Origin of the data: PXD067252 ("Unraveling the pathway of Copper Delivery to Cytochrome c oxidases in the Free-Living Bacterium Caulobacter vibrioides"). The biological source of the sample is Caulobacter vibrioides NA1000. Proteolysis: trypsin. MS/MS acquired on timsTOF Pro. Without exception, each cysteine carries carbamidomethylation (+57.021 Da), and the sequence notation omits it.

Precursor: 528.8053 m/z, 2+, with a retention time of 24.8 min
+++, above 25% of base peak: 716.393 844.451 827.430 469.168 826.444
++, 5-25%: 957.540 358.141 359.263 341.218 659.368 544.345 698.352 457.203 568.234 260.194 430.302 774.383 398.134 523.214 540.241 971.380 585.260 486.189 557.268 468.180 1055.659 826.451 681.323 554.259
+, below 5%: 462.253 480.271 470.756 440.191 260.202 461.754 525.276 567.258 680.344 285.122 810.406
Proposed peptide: VLQGDNAVLK (prob. 0.99)
Precursor error: -1.4 ppm; Bond coverage: 8 of 9; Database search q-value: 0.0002; Organism: Caulobacter vibrioides
Identified fragments:
- y2, 260.194
- y3, 359.263
- y4, 430.302
- y5, 544.345
- y6, 659.368
- y7, 716.393
- y8, 844.451
- y9, 957.540
- b3, 341.218
- b7, 698.352
- y8-H2O, 826.444
- y8-NH3, 827.430
- y9-NH3++, 470.756
- b7-H2O, 680.344
- b7-NH3, 681.323